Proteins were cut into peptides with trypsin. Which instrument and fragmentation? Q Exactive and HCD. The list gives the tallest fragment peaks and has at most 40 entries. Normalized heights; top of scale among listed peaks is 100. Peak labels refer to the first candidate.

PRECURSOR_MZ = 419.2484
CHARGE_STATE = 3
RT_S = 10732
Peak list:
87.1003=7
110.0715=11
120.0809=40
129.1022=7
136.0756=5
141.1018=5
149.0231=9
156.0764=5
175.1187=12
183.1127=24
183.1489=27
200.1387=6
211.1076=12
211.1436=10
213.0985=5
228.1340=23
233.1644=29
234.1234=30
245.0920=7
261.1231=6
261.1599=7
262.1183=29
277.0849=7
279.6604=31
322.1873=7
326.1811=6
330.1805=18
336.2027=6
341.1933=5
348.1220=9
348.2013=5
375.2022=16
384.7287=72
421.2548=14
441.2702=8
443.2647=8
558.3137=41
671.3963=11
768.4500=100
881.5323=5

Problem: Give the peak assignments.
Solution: {"175.1187": "y1", "322.1873": "y2", "421.2548": "y3", "558.3137": "y4", "279.6604": "y4++", "671.3963": "y5", "336.2027": "y5++", "768.4500": "y6", "384.7287": "y6++", "881.5323": "y7", "441.2702": "y7++", "228.1340": "b2", "375.2022": "b3", "211.1076": "b2-NH3", "200.1387": "a2", "183.1489": "IP-CO internal", "211.1436": "IP internal", "233.1644": "FI-CO internal", "234.1234": "NF-CO internal", "261.1599": "FI internal", "262.1183": "NF internal", "348.2013": "PIH internal", "110.0715": "Imm-H", "120.0809": "Imm-F"}

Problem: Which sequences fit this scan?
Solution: LNFIPIHVFR, probability 99%

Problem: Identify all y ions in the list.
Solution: y1, y2, y3, y4, y5, y6 and y7.